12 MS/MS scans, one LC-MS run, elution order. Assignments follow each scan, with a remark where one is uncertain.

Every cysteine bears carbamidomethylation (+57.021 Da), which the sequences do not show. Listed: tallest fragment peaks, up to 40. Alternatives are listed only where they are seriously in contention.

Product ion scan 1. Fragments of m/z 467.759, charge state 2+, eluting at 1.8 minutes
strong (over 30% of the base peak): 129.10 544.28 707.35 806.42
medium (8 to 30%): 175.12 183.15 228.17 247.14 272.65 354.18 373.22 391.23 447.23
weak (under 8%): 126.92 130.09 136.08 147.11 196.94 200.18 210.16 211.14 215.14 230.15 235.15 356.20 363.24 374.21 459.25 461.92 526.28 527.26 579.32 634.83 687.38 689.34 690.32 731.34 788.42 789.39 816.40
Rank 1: KVYPSANR
Match confidence: very likely
PTMs: none
Theoretical neutral mass: 933.5032 Da
Intensity explained: 69%
Backbone bonds with an ion: 5 of 7
Fragment ions:
- 707.35: y6
- 544.28: y5
- 806.42: y7
- 228.17: b2
- 272.65: y5 2+
- 373.22: b3-H2O
- 175.12: y1
- 447.23: y4
- 354.18: y6 2+
- 391.23: b3
- 136.08: imm Y
- 211.14: b2-NH3
- 363.24: a3
- 459.25: prec-NH3 2+
- 690.32: y6-NH3
- 527.26: y5-NH3
- 210.16: b2-H2O
- 689.34: y6-H2O
- 200.18: a2
- 526.28: y5-H2O
- 374.21: b3-NH3
- 789.39: y7-NH3

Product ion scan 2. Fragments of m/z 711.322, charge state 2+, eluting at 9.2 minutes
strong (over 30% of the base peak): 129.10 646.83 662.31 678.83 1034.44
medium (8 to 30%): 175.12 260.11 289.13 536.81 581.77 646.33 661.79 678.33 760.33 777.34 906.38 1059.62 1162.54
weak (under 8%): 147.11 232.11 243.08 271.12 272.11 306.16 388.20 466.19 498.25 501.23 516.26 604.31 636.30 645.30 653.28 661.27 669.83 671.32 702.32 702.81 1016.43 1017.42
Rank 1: unassigned

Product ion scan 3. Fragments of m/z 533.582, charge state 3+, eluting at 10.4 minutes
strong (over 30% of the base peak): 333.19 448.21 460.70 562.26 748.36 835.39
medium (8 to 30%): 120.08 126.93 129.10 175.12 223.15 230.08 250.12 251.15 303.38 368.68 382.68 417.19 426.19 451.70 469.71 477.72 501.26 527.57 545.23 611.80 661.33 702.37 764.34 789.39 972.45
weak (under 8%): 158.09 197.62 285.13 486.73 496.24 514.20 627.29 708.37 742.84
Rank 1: GGDFHIHSSVNDASR
Match confidence: near certain
PTMs: none
Theoretical neutral mass: 1597.7233 Da
Intensity explained: 79%
Backbone bonds with an ion: 12 of 14
Fragment ions:
- 562.26: y5
- 333.19: y3
- 460.70: b9-H2O 2+
- 835.39: y8
- 748.36: y7
- 448.21: y4
- 120.08: imm F
- 382.68: b7 2+
- 661.33: y6
- 611.80: y11 2+
- 175.12: y1
- 972.45: y9
- 230.08: b3
- 426.19: b8 2+
- 417.19: b8-H2O 2+
- 251.15: int(HI)
- 545.23: y5-NH3
- 527.57: prec-H2O 3+
- 223.15: int(HI-CO)
- 469.71: b9 2+
- 477.72: y9-H2O 2+
- 764.34: b7
- 627.29: b6
- 514.20: b5
- 742.84: y13 2+
- 486.73: y9 2+
- 158.09: y1-NH3
- 285.13: int(FH)

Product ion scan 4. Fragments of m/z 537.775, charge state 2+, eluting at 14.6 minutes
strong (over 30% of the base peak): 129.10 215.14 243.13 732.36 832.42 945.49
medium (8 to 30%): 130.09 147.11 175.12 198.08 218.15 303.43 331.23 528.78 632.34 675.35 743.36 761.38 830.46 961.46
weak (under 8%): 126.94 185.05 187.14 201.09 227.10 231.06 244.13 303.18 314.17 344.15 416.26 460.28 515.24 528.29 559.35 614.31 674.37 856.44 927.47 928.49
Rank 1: IEAESELQR
Match confidence: near certain
PTMs: none
Theoretical neutral mass: 1073.5353 Da
Intensity explained: 49%
Backbone bonds with an ion: 7 of 8
Fragment ions:
- 832.42: y7
- 215.14: a2
- 243.13: b2
- 632.34: y5
- 961.46: y8
- 761.38: y6
- 743.36: y6-H2O
- 175.12: y1
- 303.18: y2
- 201.09: int(EA)
- 416.26: y3
- 314.17: b3
Probably mixed in: KDGVDVEIAK (2+, m/z 537.29): y1 147.11, y2 218.15, b2 244.13, y3 331.23, y4 460.28, b5 515.24, y5 559.35, b6 614.31, y6 674.37, y8 830.46, b8 856.44, b9 927.47, y9 945.49

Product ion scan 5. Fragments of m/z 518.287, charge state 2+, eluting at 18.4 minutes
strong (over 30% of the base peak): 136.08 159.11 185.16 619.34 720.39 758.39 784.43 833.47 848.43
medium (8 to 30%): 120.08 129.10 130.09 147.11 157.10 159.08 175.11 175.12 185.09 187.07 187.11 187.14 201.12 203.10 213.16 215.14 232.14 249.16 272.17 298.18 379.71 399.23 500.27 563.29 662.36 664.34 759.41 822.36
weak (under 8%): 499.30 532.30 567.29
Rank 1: TTITTTIER
Match confidence: very likely
PTMs: none
Theoretical neutral mass: 1034.5608 Da
Intensity explained: 33%
Backbone bonds with an ion: 3 of 8
Fragment ions:
- 720.39: y6
- 833.47: y7
- 203.10: b2
- 175.11: a2
- 185.09: b2-H2O
- 298.18: b3-H2O
- 175.12: y1
- 399.23: b4-H2O
- 500.27: b5-H2O

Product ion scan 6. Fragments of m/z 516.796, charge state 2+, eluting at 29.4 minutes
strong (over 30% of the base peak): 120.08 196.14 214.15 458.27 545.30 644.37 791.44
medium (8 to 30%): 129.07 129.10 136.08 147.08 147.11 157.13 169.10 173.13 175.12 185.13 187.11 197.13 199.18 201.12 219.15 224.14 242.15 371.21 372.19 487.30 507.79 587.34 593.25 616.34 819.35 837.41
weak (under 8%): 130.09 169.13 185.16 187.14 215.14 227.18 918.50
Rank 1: QIFVSPSVR
Match confidence: very likely
PTMs: none
Theoretical neutral mass: 1031.5764 Da
Intensity explained: 57%
Backbone bonds with an ion: 5 of 8
Fragment ions:
- 791.44: y7
- 545.30: y5
- 120.08: imm F
- 214.15: a2
- 644.37: y6
- 458.27: y4
- 507.79: prec-H2O 2+
- 175.12: y1
- 224.14: b2-H2O
- 372.19: b3-NH3
- 242.15: b2
- 371.21: b3-H2O
- 169.10: int(VS-H2O)
- 187.11: int(VS)

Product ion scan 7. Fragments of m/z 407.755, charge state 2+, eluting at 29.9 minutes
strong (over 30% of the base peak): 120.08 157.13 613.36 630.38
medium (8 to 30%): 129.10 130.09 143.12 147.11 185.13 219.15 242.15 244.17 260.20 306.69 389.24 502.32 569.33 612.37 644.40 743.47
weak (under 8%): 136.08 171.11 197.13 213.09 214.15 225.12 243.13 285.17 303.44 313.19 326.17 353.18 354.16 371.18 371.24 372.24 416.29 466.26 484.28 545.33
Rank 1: ALQLELK
Match confidence: very likely
PTMs: none
Theoretical neutral mass: 813.4960 Da
Intensity explained: 68%
Backbone bonds with an ion: 6 of 6
Fragment ions:
- 157.13: a2
- 613.36: y5-NH3
- 630.38: y5
- 260.20: y2
- 502.32: y4
- 185.13: b2
- 612.37: y5-H2O
- 147.11: y1
- 129.10: y1-H2O
- 242.15: int(LQ)
- 389.24: y3
- 130.09: y1-NH3
- 306.69: y5-H2O 2+
- 743.47: y6
- 243.13: int(LE)
- 225.12: int(LE-H2O)
- 484.28: int(LQLE)
- 372.24: y6 2+
- 313.19: b3
- 214.15: int(LQ-CO)

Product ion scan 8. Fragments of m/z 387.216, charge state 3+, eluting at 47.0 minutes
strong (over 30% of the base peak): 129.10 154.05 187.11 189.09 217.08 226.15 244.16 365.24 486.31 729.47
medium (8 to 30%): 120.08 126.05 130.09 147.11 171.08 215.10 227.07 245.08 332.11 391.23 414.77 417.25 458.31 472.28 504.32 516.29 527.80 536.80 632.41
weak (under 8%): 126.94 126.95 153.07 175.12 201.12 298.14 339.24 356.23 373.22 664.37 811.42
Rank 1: unidentified

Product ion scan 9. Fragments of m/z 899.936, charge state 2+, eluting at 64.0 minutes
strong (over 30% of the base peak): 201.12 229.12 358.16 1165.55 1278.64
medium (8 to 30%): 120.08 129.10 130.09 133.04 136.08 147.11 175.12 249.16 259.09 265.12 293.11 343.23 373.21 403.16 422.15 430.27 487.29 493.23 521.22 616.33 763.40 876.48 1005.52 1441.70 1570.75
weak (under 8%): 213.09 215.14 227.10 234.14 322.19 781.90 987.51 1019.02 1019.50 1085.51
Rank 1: none found

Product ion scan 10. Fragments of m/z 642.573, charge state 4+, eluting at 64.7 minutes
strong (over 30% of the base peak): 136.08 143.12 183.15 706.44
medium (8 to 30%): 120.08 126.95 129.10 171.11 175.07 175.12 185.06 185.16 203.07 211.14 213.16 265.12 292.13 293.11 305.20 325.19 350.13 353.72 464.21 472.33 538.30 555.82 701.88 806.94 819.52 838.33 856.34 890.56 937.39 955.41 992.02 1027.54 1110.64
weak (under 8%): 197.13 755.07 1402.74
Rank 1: none found

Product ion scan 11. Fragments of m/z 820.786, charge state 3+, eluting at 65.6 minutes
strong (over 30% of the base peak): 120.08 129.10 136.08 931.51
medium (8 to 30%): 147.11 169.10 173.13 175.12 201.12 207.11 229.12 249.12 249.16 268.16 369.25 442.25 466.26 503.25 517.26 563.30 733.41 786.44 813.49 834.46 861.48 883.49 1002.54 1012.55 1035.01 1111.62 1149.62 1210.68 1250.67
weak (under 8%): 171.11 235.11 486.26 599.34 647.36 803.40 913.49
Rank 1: no peptide assigned

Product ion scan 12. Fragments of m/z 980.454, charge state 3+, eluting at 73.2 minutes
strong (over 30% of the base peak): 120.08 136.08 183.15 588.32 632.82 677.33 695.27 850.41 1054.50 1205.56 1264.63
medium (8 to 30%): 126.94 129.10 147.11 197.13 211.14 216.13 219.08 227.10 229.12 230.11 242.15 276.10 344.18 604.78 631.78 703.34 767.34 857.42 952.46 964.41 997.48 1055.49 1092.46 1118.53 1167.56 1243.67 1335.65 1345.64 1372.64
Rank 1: unidentified

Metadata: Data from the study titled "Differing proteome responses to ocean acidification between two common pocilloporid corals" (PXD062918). The sample was prepared from Stylophora pistillata. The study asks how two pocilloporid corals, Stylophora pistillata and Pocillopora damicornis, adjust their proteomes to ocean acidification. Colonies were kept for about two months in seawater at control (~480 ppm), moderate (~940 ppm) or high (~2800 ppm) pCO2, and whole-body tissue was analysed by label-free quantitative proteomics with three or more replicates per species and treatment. Proteolytic enzyme: trypsin. For these spectra the fragmentation method was HCD.